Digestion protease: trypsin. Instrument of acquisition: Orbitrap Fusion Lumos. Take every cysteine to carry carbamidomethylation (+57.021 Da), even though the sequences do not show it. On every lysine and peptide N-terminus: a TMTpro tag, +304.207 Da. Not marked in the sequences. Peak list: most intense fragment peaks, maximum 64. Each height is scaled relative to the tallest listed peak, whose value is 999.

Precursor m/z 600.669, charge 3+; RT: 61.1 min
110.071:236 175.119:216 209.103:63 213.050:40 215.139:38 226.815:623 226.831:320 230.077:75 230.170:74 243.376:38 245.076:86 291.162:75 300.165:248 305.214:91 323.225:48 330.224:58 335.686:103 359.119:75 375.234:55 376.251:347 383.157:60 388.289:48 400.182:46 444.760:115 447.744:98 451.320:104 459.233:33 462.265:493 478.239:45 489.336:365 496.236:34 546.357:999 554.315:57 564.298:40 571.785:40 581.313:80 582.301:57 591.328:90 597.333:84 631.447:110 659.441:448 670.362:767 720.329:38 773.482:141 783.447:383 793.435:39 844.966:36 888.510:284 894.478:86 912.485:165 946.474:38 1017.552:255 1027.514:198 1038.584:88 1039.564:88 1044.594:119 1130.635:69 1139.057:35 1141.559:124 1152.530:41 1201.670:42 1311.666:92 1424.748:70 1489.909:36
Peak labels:
  110.071 imm(H)
  175.119 y1
  209.103 int(AH)
  230.077 int(ND)
  245.076 int(DE)
  291.162 y5-H2O 2+
  300.165 y5 2+
  305.214 tag ion
  335.686 y6 2+
  359.119 int(NDE)
  375.234 y3
  376.251 b1
  400.182 int(GLND)
  447.744 y8-H2O 2+
  462.265 y4
  489.336 b2
  546.357 b3
  581.313 y5-H2O
  582.301 y5-NH3
  631.447 a4
  659.441 b4
  670.362 y6
  773.482 b5
  783.447 y7
  888.510 b6
  894.478 y8-H2O
  912.485 y8
  1017.552 b7
  1027.514 y9
  1130.635 b8
  1141.559 y10
  1201.670 b9
  1311.666 y12
  1424.748 y13
Best hit: ALGLNDELAHSSIR (99%)
Mods: only the fixed ones | Theoretical neutral mass: 1798.9862 Da | Explained intensity: 73% | Bonds covered: 12 of 13